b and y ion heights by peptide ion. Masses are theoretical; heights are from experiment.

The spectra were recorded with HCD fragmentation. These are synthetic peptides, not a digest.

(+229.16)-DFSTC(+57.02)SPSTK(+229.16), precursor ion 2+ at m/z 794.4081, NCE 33
345.20: 75 (b1)
376.28: 53 (y1)
477.32: 18 (y2)
492.27: 40 (b2)
564.36: 12 (y3)
579.30: 31 (b3)
661.41: 100 (y4)
680.35: 25 (b4)
748.44: 37 (y5)
840.38: 36 (b5)
908.47: 33 (y6)
927.41: 52 (b6)
1009.52: 27 (y7)
1096.55: 29 (y8)
1111.49: 11 (b8)
1212.54: 11 (b9)
1243.62: 31 (y9)

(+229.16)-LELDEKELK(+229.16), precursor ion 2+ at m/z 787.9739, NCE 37
343.25: 100 (b1)
376.28: 100 (y1)
489.36: 47 (y2)
585.38: 38 (b3)
746.50: 48 (y4)
829.45: 51 (b5)
990.57: 14 (y6)
1086.59: 20 (b7)
1199.67: 13 (b8)
1232.69: 18 (y8)

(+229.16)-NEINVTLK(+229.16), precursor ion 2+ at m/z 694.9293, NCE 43
344.21: 63 (b1)
376.28: 66 (y1)
473.26: 100 (b2)
489.36: 25 (y2)
586.34: 28 (b3)
590.41: 26 (y3)
689.48: 8 (y4)
700.38: 49 (b4)
799.45: 13 (b5)
803.52: 10 (y5)
900.50: 8 (b6)
916.60: 4 (y6)
1013.58: 2 (b7)
1045.65: 1 (y7)

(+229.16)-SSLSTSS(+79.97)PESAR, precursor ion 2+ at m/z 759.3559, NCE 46
175.12: 100 (y1)
246.16: 17 (y2)
317.20: 40 (b1)
333.19: 38 (y3)
404.23: 58 (b2)
517.32: 39 (b3)
559.28: 31 (y5)
604.35: 39 (b4)
705.40: 13 (b5)
792.43: 3 (b6)

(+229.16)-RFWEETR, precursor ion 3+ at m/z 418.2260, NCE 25
175.12: 19 (y1)
193.64: 10 (b1++)
267.17: 3 (b2++)
276.17: 76 (y2)
360.21: 3 (b3++)
405.21: 27 (y3)
424.73: 22 (b4++)
489.26: 100 (b5++)
533.34: 2 (b2)
534.25: 27 (y4)
539.78: 20 (b6++)
720.33: 8 (y5)
867.40: 4 (y6)